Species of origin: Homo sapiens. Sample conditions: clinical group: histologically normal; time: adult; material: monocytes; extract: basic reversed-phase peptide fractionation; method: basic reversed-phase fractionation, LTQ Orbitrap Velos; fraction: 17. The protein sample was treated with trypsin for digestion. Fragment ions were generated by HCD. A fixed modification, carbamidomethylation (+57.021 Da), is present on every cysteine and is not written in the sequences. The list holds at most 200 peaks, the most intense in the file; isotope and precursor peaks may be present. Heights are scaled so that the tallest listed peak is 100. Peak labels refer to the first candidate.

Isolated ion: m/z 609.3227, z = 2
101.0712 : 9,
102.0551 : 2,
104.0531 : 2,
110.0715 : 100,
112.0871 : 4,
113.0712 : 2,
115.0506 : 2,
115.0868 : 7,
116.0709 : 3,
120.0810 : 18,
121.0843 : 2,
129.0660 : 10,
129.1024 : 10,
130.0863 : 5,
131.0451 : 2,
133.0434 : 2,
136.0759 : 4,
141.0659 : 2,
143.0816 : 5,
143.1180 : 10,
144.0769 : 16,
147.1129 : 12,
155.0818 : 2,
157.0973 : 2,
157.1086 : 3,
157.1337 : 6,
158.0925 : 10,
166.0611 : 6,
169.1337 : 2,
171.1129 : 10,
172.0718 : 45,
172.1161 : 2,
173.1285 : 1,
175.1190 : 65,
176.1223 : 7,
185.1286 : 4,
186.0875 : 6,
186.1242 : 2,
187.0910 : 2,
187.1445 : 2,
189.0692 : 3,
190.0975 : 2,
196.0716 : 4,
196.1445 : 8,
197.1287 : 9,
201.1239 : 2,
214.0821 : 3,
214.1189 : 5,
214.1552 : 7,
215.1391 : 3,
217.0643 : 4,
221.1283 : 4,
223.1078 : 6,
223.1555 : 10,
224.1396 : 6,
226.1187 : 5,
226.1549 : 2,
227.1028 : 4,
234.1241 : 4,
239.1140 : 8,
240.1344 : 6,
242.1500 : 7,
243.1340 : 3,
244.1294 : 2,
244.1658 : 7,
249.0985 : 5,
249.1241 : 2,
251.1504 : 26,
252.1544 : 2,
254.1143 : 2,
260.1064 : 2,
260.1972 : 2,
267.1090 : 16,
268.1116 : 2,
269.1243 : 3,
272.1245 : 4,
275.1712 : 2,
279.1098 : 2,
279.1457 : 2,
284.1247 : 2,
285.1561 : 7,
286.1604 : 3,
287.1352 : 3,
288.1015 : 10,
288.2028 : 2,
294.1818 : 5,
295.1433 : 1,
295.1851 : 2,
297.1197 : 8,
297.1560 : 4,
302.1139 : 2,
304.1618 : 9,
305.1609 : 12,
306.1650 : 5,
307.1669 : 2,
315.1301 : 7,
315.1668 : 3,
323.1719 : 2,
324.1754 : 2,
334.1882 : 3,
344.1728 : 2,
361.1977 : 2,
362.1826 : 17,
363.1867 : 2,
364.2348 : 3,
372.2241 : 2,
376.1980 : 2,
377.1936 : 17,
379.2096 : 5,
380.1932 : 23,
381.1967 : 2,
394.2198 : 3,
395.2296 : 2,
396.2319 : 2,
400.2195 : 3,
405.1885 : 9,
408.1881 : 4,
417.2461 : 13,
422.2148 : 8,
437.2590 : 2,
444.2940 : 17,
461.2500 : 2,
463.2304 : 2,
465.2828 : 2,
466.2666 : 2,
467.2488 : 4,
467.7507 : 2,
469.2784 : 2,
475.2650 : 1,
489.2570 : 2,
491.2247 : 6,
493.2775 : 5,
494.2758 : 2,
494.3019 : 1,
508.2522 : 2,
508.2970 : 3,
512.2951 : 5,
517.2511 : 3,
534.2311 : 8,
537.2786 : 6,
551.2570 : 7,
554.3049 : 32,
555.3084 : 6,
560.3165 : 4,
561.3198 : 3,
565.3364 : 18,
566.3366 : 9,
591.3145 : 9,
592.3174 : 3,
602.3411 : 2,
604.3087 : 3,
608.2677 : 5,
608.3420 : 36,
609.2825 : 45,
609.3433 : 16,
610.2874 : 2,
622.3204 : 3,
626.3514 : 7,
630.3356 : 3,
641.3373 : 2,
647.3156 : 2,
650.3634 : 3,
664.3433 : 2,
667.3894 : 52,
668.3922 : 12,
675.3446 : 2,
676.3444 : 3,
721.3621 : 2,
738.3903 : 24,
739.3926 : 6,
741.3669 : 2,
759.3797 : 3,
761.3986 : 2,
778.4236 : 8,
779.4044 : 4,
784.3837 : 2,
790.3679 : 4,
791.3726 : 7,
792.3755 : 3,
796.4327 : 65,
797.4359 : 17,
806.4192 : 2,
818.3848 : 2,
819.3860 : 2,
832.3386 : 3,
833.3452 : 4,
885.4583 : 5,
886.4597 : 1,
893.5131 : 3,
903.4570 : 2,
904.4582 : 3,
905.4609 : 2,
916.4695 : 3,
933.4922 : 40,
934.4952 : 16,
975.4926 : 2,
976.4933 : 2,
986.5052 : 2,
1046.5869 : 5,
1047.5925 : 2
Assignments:
- y1 +R, 175.1190
- y2 +E, 304.1618
- y3 +L, 417.2461
- y4 +H, 554.3049
- y5 +L, 667.3894
- y6 +E, 796.4327
- y7 +H, 933.4922
- y7^2+, 467.2488
- b1 +(+43.01)-Q, 172.0718
- b2 +L, 285.1561
- b3 +H, 422.2148
- b4 +E, 551.2570
- b5 +L, 664.3433
- y1-18, 157.1086
- y1-17, 158.0925
- y2-17, 287.1352
- y3-17, 400.2195
- y4-17, 537.2786
- y5-17, 650.3634
- y6-18, 778.4236
- y6-17, 779.4044
- y7-17, 916.4695
- b3-17, 405.1885
- b4-17, 534.2311
- b5-17, 647.3156
- a1, 144.0769
- a3, 394.2198
- internal EL-28, 215.1391
- internal LH-28, 223.1555
- internal HE-28, 239.1140
- internal EL, 243.1340
- internal HE-18, 249.0985
- internal LH, 251.1504
- internal HE, 267.1090
- internal LHE-18, 362.1826
- internal LHL, 364.2348
- internal LHE, 380.1932
- internal LHEL, 493.2775
- internal HELH, 517.2511
- Q immonium, 101.0712
- E immonium, 102.0551
- H immonium, 110.0715
- R-17 immonium, 112.0871
- y1 isotope, 176.1223
- internal LH isotope, 252.1544
- internal HE isotope, 268.1116
- b2 isotope, 286.1604
- internal LHE-18 isotope, 363.1867
- internal LHE isotope, 381.1967
- y7^2+ isotope, 467.7507
- y4 isotope, 555.3084
- y5 isotope, 668.3922
- y6 isotope, 797.4359
- y7 isotope, 934.4952
Match: (+43.01)-QLHELHLER
Probability: 99%
Molecular formula: C52H84N18O16
Calculated monoisotopic mass: 1216.6313 Da
Error: -0.3 ppm
Intensity explained: 51%
Bond coverage: 8 of 8
From protein: Unconventional myosin-Ig (MYO1G, B0I1T2)
Protein positions: 215-223
Protein's organism: Homo sapiens